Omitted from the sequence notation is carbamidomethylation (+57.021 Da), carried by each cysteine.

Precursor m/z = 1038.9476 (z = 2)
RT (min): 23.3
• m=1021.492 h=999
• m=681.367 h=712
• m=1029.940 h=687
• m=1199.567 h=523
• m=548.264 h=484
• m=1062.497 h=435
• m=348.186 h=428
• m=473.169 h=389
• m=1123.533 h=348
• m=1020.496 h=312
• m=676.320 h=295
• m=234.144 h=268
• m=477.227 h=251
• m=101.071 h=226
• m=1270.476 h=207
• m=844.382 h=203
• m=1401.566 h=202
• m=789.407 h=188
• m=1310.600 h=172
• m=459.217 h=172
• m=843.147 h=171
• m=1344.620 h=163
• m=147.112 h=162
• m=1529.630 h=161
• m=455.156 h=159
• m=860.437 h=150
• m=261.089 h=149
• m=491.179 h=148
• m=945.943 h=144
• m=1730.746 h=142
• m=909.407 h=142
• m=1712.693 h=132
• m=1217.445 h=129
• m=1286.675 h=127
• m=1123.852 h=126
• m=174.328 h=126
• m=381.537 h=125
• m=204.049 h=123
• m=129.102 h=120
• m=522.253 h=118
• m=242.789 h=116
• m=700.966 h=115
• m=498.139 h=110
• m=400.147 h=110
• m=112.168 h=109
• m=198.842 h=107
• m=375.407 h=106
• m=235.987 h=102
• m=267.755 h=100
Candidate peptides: {"EMETMQQHSDALQAENSK": "confident"}
Modified residues: none | Chemical formula: C82H133N25O34S2 | Mass error: -3.9 ppm | Intensity explained: 56% | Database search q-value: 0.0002 | Neutral mass: 2075.881 Da | Residues the ladder does not order: E1-M2, M5-Q7, S9-D10
Peaks accounted for:
- imm Q, 101.07
- y1-H2O, 129.10
- y1, 147.11
- y2, 234.14
- b2, 261.09
- y3, 348.19
- y4-H2O, 459.22
- b4-H2O, 473.17
- y4, 477.23
- b4, 491.18
- y5, 548.26
- y6, 676.32
- y7, 789.41
- y15++, 844.38
- y8, 860.44
- precursor-H2O++, 1029.94
- y10, 1062.50
- y11, 1199.57
- b10, 1217.45
- b11-H2O, 1270.48
- y12-NH3, 1310.60
- b12, 1401.57
- b13, 1529.63
- b15-NH3, 1712.69

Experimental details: Organism of origin: Actinia fragacea. The sample was digested using trypsin. MS/MS acquired on Q Exactive HF.